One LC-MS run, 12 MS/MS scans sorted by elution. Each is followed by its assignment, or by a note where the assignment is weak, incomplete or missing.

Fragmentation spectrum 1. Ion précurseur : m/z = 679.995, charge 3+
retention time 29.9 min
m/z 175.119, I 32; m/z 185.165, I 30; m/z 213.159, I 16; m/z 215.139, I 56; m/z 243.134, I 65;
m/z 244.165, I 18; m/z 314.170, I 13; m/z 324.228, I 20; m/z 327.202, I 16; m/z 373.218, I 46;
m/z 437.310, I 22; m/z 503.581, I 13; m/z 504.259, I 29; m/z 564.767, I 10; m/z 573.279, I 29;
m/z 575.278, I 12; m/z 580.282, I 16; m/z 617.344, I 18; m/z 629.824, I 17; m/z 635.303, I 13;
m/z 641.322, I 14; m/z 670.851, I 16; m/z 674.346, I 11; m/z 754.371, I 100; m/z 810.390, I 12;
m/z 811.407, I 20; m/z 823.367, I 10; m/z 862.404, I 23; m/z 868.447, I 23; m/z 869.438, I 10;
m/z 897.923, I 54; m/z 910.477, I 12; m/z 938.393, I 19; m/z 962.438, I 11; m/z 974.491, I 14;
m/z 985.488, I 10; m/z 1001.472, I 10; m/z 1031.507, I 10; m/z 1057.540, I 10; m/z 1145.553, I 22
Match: LEASEPESHFVHVEVGDR selected as M+1
Confidence: high, 99%
Mods: none
Elemental formula: C88H133N25O31
Ions assigned: y1 at 175.119, y5 at 575.278, y6 at 674.346, y7 at 811.407, y8 at 910.477, y9 at 1057.540, y11++ at 641.322, y13++ at 754.371, y15++ at 862.404, y16++ at 897.923, y17++ at 962.438, b2 at 243.134, b3 at 314.170, a2 at 215.139

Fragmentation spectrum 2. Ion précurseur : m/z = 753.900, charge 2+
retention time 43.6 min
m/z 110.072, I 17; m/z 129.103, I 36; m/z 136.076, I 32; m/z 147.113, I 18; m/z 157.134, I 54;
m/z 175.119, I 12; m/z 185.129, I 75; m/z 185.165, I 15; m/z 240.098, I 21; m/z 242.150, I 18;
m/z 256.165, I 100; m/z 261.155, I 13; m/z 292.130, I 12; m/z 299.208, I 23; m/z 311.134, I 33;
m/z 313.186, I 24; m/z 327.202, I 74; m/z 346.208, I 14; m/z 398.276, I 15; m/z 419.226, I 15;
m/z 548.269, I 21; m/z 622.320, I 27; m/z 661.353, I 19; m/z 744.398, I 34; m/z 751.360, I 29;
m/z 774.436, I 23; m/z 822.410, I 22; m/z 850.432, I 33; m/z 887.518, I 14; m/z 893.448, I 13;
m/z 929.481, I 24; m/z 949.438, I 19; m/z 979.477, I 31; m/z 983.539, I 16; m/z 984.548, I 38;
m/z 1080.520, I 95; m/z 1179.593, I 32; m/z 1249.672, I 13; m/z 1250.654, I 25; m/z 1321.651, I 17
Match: QQAYQILIEASNK selected as M+1
Confidence: fairly high, 95%
Mods: none
Elemental formula: C66H108N18O22
Ions assigned: y1 at 147.113, y2 at 261.155, y4 at 419.226, y5 at 548.269, y6 at 661.353, y7 at 774.436, y8 at 887.518, y11 at 1249.672, y1-H2O at 129.103, b2-NH3 at 240.098, b3-NH3 at 311.134, prec-H2O++ at 744.398, imm Y at 136.076

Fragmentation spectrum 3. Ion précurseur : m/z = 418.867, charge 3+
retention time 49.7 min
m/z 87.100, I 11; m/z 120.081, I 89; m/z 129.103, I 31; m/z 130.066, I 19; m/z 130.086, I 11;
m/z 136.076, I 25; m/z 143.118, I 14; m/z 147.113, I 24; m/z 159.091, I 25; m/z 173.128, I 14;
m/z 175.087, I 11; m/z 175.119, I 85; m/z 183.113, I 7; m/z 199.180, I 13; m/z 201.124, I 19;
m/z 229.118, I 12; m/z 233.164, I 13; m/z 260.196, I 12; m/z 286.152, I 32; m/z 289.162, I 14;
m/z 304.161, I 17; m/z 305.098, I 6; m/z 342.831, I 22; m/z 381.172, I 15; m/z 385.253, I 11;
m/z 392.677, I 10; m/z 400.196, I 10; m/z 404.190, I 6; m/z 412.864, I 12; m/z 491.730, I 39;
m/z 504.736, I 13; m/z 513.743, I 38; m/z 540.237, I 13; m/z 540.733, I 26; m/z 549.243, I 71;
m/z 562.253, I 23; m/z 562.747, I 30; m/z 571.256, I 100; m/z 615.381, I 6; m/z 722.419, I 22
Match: LDLELTVEER and a calcium ion in place of two protons (+37.947 Da), position not fixed by the fragments
Confidence: fairly high, 90%
Ions assigned: y1 at 175.119, y2 at 304.161, y6++ at 392.677, y8++ at 513.743, y8+++ at 342.831, y9++ at 571.256, y9+++ at 381.172, b2 at 229.118, y2-H2O at 286.152, y8-H2O++ at 504.736, y9-H2O++ at 562.253, y9-NH3++ at 562.747, a2 at 201.124, prec-H2O+++ at 412.864

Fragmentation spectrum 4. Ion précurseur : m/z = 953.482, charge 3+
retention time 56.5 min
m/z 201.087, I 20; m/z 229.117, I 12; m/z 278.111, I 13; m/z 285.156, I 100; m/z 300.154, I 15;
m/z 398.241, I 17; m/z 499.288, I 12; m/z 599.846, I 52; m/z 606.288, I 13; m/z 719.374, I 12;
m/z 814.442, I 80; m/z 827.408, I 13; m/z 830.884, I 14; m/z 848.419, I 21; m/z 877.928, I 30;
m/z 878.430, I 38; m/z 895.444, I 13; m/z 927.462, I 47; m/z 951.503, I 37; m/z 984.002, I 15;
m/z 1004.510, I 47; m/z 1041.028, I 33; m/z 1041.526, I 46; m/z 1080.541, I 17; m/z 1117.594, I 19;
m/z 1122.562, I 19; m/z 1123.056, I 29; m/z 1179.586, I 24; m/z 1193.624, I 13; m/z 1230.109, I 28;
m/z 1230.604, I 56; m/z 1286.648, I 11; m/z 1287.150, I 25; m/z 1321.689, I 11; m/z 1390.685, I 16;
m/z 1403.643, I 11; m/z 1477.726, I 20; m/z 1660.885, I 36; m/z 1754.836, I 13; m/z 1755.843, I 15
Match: GVQLTNYNIVTNSMQLEHPEVQVSR selected as M+2
Confidence: fairly high, 90%
Mods: none
Elemental formula: C122H198N36O41S
Ions assigned: y7 at 814.442, y8 at 951.503, y9 at 1080.541, y10 at 1193.624, y11 at 1321.689, y14++ at 827.408, y15 at 1754.836, y15++ at 877.928, y16++ at 927.462, y17++ at 984.002, y18++ at 1041.028, y19++ at 1122.562, y20++ at 1179.586, y21++ at 1230.109, y22++ at 1286.648, b3 at 285.156, b4 at 398.241, b5 at 499.288, int(EV) at 229.117, int(NY) at 278.111, y15++ 13C at 878.430, y18++ 13C at 1041.526, y19++ 13C at 1123.056, y21++ 13C at 1230.604, y22++ 13C at 1287.150, y15 13C at 1755.843

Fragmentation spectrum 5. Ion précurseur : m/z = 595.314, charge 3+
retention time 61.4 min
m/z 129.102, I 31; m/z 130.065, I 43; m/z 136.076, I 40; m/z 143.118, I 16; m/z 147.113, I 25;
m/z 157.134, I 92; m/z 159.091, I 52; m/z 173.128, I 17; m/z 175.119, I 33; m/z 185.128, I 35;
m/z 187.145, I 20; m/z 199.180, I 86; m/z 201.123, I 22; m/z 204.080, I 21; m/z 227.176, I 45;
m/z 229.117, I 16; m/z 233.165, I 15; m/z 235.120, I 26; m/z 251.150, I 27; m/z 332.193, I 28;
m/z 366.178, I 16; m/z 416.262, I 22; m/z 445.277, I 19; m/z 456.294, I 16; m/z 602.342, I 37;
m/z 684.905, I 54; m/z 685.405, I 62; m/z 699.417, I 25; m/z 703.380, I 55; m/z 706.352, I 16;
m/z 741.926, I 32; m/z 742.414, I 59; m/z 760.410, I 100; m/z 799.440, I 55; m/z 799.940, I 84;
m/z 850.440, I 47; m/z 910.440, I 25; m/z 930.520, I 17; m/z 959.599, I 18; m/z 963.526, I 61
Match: LHDLTWSGLGTWQLR selected as M+1
Confidence: high, 99%
Mods: none
Elemental formula: C82H123N23O22
Ions assigned: y1 at 175.119, y3 at 416.262, y4 at 602.342, y6 at 760.410, y8 at 930.520, b2 at 251.150, b3 at 366.178, b8 at 910.440, imm W at 159.091

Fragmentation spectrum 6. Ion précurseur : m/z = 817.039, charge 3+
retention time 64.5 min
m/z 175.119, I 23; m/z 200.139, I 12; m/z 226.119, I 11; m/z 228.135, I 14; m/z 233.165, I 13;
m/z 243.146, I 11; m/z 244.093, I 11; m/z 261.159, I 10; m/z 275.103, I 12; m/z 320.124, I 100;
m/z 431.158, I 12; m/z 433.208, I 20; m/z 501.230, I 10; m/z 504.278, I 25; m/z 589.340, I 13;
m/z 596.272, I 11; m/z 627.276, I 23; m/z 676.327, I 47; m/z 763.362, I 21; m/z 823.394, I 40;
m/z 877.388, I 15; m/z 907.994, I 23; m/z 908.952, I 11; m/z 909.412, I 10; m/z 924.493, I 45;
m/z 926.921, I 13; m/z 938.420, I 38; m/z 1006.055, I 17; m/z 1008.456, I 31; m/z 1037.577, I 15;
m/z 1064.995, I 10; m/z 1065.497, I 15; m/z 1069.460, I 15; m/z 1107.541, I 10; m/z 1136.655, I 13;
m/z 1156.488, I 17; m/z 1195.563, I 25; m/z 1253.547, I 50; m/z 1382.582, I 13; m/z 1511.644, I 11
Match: DGFIYVNKEEPSMDFGDITDR selected as M+1
Confidence: high, 99%
Mods: none
Elemental formula: C107H158N26O38S
Ions assigned: y1 at 175.119, y4 at 504.278, y6 at 676.327, y7 at 823.394, y8 at 938.420, y9 at 1069.460, y10 at 1156.488, y11 at 1253.547, y11++ at 627.276, y12 at 1382.582, y13 at 1511.644, y15++ at 877.388, y16++ at 926.921, y17++ at 1008.456, y18++ at 1064.995, b3 at 320.124, b4 at 433.208, b5 at 596.272, b10 at 1195.563, int(FI-CO) at 233.165, int(NK) at 243.146, int(FI) at 261.159, int(PSMD) at 431.158, int(NKEE) at 501.230, y18++ 13C at 1065.497

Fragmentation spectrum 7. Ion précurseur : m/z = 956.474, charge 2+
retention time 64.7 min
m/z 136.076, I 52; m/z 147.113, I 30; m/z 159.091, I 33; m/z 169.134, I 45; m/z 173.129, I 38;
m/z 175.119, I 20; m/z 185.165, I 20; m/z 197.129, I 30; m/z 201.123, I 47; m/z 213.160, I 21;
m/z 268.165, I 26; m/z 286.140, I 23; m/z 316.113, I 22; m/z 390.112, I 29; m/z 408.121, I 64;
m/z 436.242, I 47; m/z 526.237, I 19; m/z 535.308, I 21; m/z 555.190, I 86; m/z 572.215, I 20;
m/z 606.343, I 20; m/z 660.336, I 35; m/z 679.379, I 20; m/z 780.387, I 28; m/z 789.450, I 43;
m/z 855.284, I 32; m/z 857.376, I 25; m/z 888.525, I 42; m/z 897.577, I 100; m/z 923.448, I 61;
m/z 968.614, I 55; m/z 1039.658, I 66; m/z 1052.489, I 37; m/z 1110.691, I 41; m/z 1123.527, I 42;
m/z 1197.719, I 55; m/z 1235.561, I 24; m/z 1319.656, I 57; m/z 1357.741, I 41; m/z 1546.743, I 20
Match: C[Pyro-carbamidomethyl]TYFC[Carbamidomethyl]SAAAPLAVEIKK
Confidence: medium, 70%
Ions assigned: y1 at 147.113, y8 at 897.577, y9 at 968.614, y10 at 1039.658, y11 at 1110.691, y12 at 1197.719, y13 at 1357.741, y13++ at 679.379, b3 at 408.121, b4 at 555.190, b3-H2O at 390.112, b7-H2O at 855.284, int(TYFC[Carbamidomethyl]) at 572.215, imm Y at 136.076

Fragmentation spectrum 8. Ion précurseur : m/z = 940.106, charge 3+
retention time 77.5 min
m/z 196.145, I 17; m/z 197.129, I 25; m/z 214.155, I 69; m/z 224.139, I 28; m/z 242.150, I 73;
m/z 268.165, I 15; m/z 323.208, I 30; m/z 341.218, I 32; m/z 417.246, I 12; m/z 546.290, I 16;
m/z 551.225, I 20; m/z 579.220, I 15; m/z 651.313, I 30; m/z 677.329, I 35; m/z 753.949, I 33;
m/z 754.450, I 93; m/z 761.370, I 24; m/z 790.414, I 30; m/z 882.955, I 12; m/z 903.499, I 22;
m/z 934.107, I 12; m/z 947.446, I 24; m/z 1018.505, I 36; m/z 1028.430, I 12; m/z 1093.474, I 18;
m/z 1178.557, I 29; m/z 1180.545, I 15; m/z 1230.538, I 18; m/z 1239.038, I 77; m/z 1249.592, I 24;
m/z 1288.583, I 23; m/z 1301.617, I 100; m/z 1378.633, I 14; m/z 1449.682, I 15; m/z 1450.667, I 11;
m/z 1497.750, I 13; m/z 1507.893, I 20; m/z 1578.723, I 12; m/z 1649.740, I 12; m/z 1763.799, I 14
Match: QIVPYNMAHNAEAEAC[Carbamidomethyl]DLLMEIER selected as M+1
Confidence: high, 99%
Mods: carbamidomethylation on C16
Elemental formula: C119H189N33O40S3
Ions assigned: y3 at 417.246, y4 at 546.290, y5 at 677.329, y6 at 790.414, y7 at 903.499, y9 at 1178.557, y10 at 1249.592, y11 at 1378.633, y12 at 1449.682, y13 at 1578.723, y14 at 1649.740, y15 at 1763.799, y21++ at 1239.038, y22++ at 1288.583, b2 at 242.150, b3 at 341.218, y21-NH3++ at 1230.538, b2-H2O at 224.139, b3-H2O at 323.208, a2 at 214.155, prec-NH3+++ at 934.107, int(VP) at 197.129

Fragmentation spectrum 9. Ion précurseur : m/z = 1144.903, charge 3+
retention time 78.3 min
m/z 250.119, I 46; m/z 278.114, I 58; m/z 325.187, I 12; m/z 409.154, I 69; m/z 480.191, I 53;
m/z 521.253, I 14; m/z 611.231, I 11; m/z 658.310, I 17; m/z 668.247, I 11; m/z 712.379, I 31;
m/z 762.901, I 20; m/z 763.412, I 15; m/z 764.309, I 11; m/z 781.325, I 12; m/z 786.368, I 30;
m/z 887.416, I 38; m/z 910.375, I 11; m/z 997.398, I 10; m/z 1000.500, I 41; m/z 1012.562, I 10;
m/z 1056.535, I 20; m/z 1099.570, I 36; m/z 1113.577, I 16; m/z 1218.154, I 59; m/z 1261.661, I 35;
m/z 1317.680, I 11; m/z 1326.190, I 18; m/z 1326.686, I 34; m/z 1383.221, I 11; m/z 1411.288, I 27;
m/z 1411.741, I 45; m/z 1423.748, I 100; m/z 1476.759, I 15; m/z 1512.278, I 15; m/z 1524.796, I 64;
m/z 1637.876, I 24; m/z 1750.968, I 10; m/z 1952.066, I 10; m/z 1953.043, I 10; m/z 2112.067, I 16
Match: NYMAMGLESPLIC[Carbamidomethyl]GGSLITPNIVLTGAHC[Carbamidomethyl]VSR selected as M+1
Confidence: high, 99%
Mods: carbamidomethylation on C13 and carbamidomethylation on C29
Elemental formula: C147H243N41O45S4
Ions assigned: y4 at 521.253, y5 at 658.310, y7 at 786.368, y8 at 887.416, y9 at 1000.500, y10 at 1099.570, y12 at 1326.686, y13 at 1423.748, y13++ at 712.379, y14 at 1524.796, y14++ at 762.901, y15 at 1637.876, y16 at 1750.968, y20 at 2112.067, y20++ at 1056.535, y23++ at 1218.154, y24++ at 1261.661, y25++ at 1326.190, y28++ at 1476.759, y29++ at 1512.278, b2 at 278.114, b3 at 409.154, b4 at 480.191, b5 at 611.231, b6 at 668.247, b8 at 910.375, y25-NH3++ at 1317.680, b7-NH3 at 764.309, a2 at 250.119, int(PNI) at 325.187

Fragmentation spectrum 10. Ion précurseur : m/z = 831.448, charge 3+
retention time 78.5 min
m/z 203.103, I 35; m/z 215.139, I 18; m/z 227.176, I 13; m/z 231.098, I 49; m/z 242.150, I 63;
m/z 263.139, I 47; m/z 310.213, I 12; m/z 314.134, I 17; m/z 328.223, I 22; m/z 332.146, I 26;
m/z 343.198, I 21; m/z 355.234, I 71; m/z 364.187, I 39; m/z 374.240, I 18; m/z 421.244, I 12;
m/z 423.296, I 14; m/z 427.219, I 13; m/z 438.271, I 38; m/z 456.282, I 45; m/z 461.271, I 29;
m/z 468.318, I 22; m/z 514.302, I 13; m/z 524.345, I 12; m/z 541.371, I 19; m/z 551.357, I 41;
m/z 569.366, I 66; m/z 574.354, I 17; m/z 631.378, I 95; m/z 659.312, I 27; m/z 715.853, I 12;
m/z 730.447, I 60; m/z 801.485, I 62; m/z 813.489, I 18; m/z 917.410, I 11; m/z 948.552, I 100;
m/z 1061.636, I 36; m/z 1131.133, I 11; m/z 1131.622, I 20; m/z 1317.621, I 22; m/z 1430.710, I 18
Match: TETLDEDLKSNALIFAVGLSNLK selected as M+1
Confidence: high, 99%
Mods: none
Elemental formula: C110H183N27O38
Ions assigned: y3 at 374.240, y4 at 461.271, y5 at 574.354, y6 at 631.378, y7 at 730.447, y8 at 801.485, y9 at 948.552, y10 at 1061.636, y21++ at 1131.133, b2 at 231.098, b3 at 332.146, b8 at 917.410, b12 at 1317.621, b12++ at 659.312, b13 at 1430.710, b13++ at 715.853, b3-H2O at 314.134, b4-H2O at 427.219, a2 at 203.103, int(TL) at 215.139, int(LI) at 227.176

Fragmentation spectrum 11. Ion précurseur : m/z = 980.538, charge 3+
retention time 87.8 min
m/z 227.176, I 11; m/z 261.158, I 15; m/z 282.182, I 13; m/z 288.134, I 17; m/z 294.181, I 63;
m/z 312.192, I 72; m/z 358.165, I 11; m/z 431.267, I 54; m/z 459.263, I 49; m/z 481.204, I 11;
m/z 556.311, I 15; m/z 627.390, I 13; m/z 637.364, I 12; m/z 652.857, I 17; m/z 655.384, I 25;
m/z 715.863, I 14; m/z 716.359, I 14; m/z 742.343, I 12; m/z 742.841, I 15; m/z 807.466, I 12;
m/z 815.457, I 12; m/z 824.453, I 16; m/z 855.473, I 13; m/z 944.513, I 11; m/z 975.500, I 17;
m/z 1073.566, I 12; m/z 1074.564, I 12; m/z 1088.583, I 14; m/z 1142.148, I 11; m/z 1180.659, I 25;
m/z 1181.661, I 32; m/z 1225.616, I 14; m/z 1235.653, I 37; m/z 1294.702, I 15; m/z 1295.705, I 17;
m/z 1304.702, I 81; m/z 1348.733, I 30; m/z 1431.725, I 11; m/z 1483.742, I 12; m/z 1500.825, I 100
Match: LINDKFNVELEDIVNPYLAVVDYLK selected as M+3
Confidence: fairly high, 85%
Mods: none
Elemental formula: C137H214N30O41
Ions assigned: y5 at 637.364, y7 at 807.466, y10 at 1180.659, y11 at 1294.702, b2 at 227.176, b8 at 944.513, b9 at 1073.566, b12++ at 715.863, b12++ 13C at 716.359, b9 13C at 1074.564, y10 13C at 1181.661, y11 13C at 1295.705

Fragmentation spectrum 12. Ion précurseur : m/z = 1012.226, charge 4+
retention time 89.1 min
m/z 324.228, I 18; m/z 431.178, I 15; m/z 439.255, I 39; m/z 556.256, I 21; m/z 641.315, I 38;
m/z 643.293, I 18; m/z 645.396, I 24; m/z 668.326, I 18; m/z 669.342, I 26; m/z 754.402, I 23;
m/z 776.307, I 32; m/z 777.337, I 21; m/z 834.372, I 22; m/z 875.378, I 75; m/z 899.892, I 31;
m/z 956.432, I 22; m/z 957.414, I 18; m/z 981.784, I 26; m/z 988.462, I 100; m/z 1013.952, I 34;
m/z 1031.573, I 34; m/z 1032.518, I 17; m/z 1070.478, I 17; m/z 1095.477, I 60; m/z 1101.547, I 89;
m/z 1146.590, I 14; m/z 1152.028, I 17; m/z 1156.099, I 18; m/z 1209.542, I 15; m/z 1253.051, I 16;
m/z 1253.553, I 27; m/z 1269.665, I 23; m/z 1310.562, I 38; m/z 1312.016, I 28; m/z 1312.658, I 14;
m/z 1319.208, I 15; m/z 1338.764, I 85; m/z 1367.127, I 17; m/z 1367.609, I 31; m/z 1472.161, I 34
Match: FGDPETEVILPLLDSDLYDIMNSC[Carbamidomethyl]C[Carbamidomethyl]DGTLDKQEIK selected as M+2
Confidence: high, 99%
Mods: carbamidomethylation on C24 and carbamidomethylation on C25
Elemental formula: C174H275N41O63S3
Ions assigned: y5 at 645.396, y9 at 1031.573, y10 at 1146.590, y14++ at 834.372, y15++ at 899.892, y16++ at 956.432, y17++ at 1013.952, y18++ at 1095.477, y19++ at 1152.028, y20++ at 1209.542, y21++ at 1253.051, y22++ at 1310.562, y25++ at 1472.161, y25+++ at 981.784, b7 at 776.307, b8 at 875.378, b9 at 988.462, b10 at 1101.547, int(ILP) at 324.228, int(LDSD) at 431.178, int(PLLD) at 439.255, int(PLLDSD) at 641.315, int(PETEVI) at 669.342, y21++ 13C at 1253.553

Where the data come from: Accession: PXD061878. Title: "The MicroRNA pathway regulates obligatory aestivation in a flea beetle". The sample comes from Psylliodes chrysocephalus. The digest was prepared with trypsin. Tandem mass spectra were obtained on Q Exactive by means of HCD fragmentation.